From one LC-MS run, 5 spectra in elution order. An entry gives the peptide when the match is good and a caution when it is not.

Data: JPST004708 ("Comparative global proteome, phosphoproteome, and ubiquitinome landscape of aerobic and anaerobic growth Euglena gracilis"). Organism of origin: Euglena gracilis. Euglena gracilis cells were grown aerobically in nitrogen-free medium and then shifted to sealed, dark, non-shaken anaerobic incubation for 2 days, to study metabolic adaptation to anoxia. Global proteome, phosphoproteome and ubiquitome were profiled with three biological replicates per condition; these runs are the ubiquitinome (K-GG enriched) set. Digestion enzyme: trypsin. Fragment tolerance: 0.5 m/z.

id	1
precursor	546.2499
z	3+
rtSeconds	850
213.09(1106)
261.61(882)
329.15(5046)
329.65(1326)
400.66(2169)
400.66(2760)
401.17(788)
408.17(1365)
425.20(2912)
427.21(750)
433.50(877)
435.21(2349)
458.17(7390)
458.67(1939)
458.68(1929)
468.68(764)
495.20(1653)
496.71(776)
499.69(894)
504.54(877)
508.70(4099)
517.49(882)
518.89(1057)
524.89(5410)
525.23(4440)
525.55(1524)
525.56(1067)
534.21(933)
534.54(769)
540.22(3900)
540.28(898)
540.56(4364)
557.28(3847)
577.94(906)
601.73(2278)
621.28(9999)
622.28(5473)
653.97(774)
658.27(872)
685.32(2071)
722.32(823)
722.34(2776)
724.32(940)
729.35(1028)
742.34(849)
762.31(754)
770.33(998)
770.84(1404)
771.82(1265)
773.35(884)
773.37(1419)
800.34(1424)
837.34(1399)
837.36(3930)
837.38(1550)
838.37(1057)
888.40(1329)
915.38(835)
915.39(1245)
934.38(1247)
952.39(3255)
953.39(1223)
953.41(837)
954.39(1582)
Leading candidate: PGRNPYDDTGELM[Oxidation]R (0.99)
Molecular formula: C67H105N21O25S | Protein match: Photosystem II reaction center protein I (psbI, P30395)
Assigned peaks: y5 at 621.28 | b8 2+ at 458.17 | precursor-H2O 3+ at 540.56 | b9 2+ at 508.70 | y7 at 837.36 | y8 at 952.39 | b4 at 425.20 | y6 at 722.34 | b7 2+ at 400.66 | y3 at 435.21 | b11 2+ at 601.73 | b6 at 685.32 | b7 at 800.34 | y13 2+ at 770.84 | b4-NH3 at 408.17 | b8 at 915.39 | y8 isotope at 953.39 | b4 2+ at 213.09 | b9-H2O 2+ at 499.69 | b5 2+ at 261.61 | b12 2+ at 658.27 | y12 2+ at 742.34

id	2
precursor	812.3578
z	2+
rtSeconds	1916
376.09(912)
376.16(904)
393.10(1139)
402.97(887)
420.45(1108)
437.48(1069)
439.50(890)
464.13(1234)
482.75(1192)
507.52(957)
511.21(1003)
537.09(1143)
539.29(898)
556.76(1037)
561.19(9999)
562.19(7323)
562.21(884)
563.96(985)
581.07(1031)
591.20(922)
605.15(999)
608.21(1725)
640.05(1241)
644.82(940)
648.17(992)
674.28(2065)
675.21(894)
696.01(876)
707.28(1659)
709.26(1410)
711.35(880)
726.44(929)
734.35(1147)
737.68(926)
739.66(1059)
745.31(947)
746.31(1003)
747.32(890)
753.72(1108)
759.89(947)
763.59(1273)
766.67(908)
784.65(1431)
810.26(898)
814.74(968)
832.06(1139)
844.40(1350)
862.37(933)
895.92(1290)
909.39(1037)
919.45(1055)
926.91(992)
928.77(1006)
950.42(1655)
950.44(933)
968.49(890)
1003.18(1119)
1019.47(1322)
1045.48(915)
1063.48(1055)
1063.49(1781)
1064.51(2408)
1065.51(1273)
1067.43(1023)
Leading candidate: GGASGYDTAVALPASGDD (0.90)
Molecular formula: C67H102N18O29 | Protein match: Oxygen-evolving enhancer protein 1, chloroplastic (PSBO, P46483)
Assigned peaks: y6 at 561.19 | y7 at 674.28 | b12 at 1063.49 | b7 at 608.21 | b11 at 950.42 | b8 at 709.26 | y9 at 844.40 | y5 at 464.13 | y4 at 393.10 | y8 at 745.31 | b12-H2O at 1045.48 | y7 isotope at 675.21

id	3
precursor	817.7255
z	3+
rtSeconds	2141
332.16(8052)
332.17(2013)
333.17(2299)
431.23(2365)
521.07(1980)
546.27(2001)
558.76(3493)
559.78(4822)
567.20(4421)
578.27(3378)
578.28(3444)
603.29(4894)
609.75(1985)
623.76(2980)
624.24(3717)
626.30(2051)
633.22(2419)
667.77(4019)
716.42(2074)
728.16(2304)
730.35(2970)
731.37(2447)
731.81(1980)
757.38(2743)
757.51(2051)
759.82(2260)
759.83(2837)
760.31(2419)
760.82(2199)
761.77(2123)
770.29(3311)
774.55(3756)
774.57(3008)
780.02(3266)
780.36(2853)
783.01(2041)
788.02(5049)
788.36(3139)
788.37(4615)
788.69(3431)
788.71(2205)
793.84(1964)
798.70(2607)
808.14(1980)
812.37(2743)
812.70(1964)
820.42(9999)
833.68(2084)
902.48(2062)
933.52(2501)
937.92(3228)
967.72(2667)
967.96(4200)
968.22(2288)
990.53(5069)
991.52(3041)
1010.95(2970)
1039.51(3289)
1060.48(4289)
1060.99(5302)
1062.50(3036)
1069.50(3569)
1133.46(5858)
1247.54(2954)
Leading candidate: DPYQEHTDFLSQGLK[GG]M[Oxidation]VK[GG]A (0.90)
Molecular formula: C106H163N29O36S | Protein match: Small ribosomal subunit protein uS5 (A0A7L5NZR6)
Assigned peaks: y5 at 820.42 | y2 at 332.16 | b9 at 1133.46 | b17 2+ at 1060.99 | y7 at 990.53 | y9 2+ at 603.29 | y8 2+ at 559.78 | b18 3+ at 788.37 | b9 2+ at 567.20 | b11 2+ at 667.77 | b10 2+ at 624.24 | y4 at 578.28 | b6 at 770.29 | b15 2+ at 937.92 | y7 isotope at 991.52 | b16 2+ at 1010.95 | b13 2+ at 759.83 | y6 at 933.52 | b5 at 633.22 | y3 at 431.23 | b12 2+ at 731.81

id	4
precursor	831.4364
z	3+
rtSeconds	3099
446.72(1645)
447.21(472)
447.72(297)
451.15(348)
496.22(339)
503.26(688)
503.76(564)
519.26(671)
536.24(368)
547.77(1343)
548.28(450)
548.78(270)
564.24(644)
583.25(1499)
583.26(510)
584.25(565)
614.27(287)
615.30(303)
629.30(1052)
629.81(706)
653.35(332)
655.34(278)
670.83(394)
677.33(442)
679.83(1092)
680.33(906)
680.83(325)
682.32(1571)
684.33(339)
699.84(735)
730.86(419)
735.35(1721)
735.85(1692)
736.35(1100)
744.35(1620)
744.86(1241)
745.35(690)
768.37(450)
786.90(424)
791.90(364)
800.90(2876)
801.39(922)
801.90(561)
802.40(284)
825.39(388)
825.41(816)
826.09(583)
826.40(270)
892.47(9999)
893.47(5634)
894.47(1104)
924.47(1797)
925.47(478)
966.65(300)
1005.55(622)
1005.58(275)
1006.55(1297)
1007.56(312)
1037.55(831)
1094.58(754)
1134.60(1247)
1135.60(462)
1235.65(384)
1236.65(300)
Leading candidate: KAADGPLN[Deamidated]GVLGYTELPLVSSDFK (0.95)
Molecular formula: C113H178N26O37
Assigned peaks: y8 at 892.47 | y8 isotope at 893.47 | b16 2+ at 800.90 | b10 at 924.47 | b15-H2O 2+ at 735.35 | y8 2+ at 446.72 | b15 2+ at 744.35 | y6 at 682.32 | y5 at 583.25 | b12 2+ at 547.77 | y10 at 1134.60 | b14 2+ at 679.83 | b13 2+ at 629.30 | b11 at 1037.55 | b9 at 825.41 | b12 at 1094.58 | y12 2+ at 699.84 | y9 2+ at 503.26 | b11 2+ at 519.26 | y9 at 1005.55 | b10 isotope at 925.47 | y10 isotope at 1135.60 | b8 at 768.37 | y11 at 1235.65 | y4 at 496.22 | b7 at 653.35 | y11 isotope at 1236.65

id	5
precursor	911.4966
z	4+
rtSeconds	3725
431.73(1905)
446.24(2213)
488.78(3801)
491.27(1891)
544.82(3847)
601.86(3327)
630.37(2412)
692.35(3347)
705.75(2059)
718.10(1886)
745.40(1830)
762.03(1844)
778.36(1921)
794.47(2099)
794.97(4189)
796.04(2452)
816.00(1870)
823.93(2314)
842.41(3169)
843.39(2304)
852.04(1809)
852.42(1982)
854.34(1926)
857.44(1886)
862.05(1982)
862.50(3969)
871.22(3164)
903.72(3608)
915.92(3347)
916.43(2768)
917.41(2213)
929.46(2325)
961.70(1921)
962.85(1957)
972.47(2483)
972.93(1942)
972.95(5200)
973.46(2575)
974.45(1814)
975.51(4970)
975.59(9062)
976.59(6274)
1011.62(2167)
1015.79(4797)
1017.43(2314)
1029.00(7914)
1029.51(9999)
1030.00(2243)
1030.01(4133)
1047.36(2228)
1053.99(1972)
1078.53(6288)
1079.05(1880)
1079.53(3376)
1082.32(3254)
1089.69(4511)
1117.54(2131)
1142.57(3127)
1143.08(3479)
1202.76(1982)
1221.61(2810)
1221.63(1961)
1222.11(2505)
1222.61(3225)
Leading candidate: LVHAQSILLILGTQVLLM[Oxidation]GAAEAYRTGN[Deamidated]GLGNFGK (0.80); other (0.20)
Assigned peaks: y20 2+ at 1029.51 | b9 at 975.59 | y21 2+ at 1078.53 | b9 isotope at 976.59 | y19 2+ at 972.95 | b8 at 862.50 | b10 2+ at 544.82 | y7 at 692.35 | y18 2+ at 915.92 | y17 2+ at 842.41 | y22 2+ at 1142.57 | y24 2+ at 1221.61 | y15 2+ at 778.36 | b8 2+ at 431.73